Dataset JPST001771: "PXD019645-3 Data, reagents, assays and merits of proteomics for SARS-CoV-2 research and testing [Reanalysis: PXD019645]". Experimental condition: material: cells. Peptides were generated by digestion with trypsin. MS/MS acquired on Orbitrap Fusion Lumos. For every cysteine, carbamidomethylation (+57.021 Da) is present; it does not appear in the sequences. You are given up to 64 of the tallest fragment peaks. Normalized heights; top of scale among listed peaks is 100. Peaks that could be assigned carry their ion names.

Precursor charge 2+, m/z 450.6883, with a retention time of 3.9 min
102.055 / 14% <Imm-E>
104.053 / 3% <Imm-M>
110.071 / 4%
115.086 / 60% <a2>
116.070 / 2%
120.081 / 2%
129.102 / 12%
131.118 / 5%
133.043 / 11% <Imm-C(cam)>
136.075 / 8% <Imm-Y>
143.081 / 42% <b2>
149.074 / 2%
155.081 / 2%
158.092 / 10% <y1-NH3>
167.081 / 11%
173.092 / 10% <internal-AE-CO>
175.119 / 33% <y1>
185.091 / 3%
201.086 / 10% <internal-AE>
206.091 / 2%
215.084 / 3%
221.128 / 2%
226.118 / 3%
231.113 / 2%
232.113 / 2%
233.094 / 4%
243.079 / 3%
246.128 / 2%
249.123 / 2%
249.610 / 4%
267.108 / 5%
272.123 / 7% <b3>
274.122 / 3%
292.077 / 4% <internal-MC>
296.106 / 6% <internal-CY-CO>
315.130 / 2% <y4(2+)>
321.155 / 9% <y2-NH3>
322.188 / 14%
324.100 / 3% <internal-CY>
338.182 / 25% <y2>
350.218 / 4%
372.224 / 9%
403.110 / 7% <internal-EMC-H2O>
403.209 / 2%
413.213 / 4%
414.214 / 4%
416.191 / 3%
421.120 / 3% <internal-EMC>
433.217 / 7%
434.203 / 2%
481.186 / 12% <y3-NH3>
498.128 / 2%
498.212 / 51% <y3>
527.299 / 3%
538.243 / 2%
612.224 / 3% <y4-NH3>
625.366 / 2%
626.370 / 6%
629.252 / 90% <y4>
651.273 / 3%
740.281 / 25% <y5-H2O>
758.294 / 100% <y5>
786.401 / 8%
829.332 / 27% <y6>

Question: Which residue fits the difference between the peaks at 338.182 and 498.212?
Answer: Subtraction gives 160.030, which matches the residue mass of cysteine (C) with carbamidomethylation (160.031).

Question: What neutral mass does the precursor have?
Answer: It is 899.362 Da, since (m/z − 1.00728) × 2 gives that value.

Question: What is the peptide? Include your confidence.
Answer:
* AAEMCYR, probability 0.99

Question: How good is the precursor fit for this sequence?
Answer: Compared with the calculated m/z (450.6888), the error amounts to -1.0 ppm.

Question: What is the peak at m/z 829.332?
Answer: Assignment for m/z 829.332: y6, i.e. the last 6 residues (AEMCYR), charge 1+.